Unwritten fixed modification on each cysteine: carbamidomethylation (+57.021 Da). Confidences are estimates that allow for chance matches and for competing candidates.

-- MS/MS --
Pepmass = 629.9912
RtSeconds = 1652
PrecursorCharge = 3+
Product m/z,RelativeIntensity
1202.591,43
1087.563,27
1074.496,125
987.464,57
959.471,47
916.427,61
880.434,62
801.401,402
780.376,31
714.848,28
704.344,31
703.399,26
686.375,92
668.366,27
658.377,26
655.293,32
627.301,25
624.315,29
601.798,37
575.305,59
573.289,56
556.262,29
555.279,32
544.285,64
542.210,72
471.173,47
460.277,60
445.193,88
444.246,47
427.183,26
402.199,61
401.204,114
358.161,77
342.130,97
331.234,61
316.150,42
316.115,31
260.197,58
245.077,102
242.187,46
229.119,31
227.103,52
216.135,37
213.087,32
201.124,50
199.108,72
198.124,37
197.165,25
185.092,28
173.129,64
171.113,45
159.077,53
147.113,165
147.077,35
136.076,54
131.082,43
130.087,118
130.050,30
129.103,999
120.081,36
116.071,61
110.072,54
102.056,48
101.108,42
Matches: {"KSIDEIKSADPEDEALK": 0.99}
Formula: C80H134N20O32
Calculated monoisotopic mass: 1886.9473 Da
Precursor mass error: +2.4 ppm
Cleavages seen: 16 of 16
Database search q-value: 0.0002
Protein match: Rho GDP-dissociation inhibitor 3 (A0A1I8HRT4)
Neutral mass: 1886.952 Da
Stretches of unproven order: none
Identified fragments: 101.108 = a1, 102.056 = immonium E, 129.103 = y1-H2O, 130.087 = y1-NH3, 131.082 = internal-SA-CO, 147.113 = y1, 159.077 = internal-SA, 173.129 = internal-SI-CO, 185.092 = internal-DP-CO, 198.124 = b2-H2O, 199.108 = b2-NH3, 201.124 = internal-SI, 213.087 = internal-DP, 216.135 = b2, 227.103 = internal-PE, 229.119 = internal-ID, 242.187 = y2-H2O, 245.077 = internal-DE, 260.197 = y2, 316.115 = internal-DEA, 316.150 = internal-SID, 331.234 = y3, 342.130 = internal-DPE, 358.161 = internal-IDE, 401.204 = y7²⁺, 402.199 = internal-KSAD, 444.246 = b4, 445.193 = internal-SIDE, 460.277 = y4, 471.173 = internal-PEDE, 542.210 = internal-PEDEA, 544.285 = b10²⁺, 555.279 = b5-H2O, 556.262 = b5-NH3, 573.289 = b5, 575.305 = y5, 601.798 = y11²⁺, 624.315 = precursor-NH3³⁺, 655.293 = internal-PEDEAL, 658.377 = a6, 668.366 = b6-H2O, 686.375 = b6, 704.344 = y6, 714.848 = b13²⁺, 780.376 = y14²⁺, 801.401 = y7, 880.434 = y16²⁺, 916.427 = y8, 987.464 = y9, 1074.496 = y10, 1087.563 = b10, 1202.591 = y11

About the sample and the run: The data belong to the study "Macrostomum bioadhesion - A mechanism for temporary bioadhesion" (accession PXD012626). Sample organism: Macrostomum lignano. Conditions of this sample: strain: DV1; material: tail tissue; extract: deglycosylated. The sample was digested using Lys-N. Instrument: Q Exactive; fragmentation: HCD.